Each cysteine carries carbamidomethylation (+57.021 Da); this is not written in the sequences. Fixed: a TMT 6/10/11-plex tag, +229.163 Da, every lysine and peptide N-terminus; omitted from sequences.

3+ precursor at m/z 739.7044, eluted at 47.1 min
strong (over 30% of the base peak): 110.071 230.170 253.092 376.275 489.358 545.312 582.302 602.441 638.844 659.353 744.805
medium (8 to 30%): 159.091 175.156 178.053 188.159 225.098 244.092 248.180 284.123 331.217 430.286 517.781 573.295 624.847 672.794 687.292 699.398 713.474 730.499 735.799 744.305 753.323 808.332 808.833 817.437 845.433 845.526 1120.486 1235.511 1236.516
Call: TVDNWCDDHDQILK
Posterior probability: 0.99
Calculated mass: 2216.0938 Da; Intensity explained: 77%; Stretches of unproven order: C6-D7
Peak assignments: 110.071 (imm. H); 376.275 (y1); 489.358 (y2); 230.170 (intact tag); 545.312 (b3); 659.353 (b4); 744.805 (b10²⁺ isotope); 602.441 (y3); 253.092 (int(DH)); 845.526 (y5); 744.305 (b10²⁺); 730.499 (y4); 159.091 (imm. W); 1236.516 (b8 isotope); 713.474 (y4-NH3); 331.217 (b1); 1235.511 (b8); 817.437 (a5); 1120.486 (b7); 808.833 (b11²⁺ isotope); 430.286 (b2); 845.433 (b5); 225.098 (int(DH-CO)); 808.332 (b11²⁺); 244.092 (int(DQ))

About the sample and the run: Proteolytic enzyme: trypsin.